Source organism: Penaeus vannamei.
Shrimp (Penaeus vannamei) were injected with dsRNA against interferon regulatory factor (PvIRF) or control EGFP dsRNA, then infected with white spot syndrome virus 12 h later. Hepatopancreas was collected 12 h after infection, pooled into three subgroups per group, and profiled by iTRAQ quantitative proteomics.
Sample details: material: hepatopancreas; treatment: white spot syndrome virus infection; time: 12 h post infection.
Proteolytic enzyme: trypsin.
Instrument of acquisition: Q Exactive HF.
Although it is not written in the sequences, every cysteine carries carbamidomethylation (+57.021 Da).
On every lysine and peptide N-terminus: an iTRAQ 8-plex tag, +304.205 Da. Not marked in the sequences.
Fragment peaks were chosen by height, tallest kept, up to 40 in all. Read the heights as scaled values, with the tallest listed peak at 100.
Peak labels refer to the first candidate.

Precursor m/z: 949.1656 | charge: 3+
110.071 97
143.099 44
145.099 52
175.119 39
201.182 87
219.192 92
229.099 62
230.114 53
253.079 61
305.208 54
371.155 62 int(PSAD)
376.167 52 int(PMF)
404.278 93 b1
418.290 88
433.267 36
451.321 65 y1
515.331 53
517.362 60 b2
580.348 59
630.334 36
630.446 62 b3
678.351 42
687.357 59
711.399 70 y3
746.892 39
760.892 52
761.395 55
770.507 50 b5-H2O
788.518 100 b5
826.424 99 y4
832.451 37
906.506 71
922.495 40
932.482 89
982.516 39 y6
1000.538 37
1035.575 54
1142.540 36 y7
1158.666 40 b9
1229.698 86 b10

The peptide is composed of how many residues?
The peptide has 21 residues.

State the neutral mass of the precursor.
M = (m/z − 1.00728) × 3 = 2844.475 Da.

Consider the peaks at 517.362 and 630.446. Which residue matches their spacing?
The difference is 113.084, which corresponds to leucine or isoleucine (L/I), residue mass 113.084.

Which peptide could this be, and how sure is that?
1. VIISAPSADAPMFVCGVN[+0.9840]MEK	near certain, 99%

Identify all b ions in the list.
b1, b2, b3, b5, b9 and b10.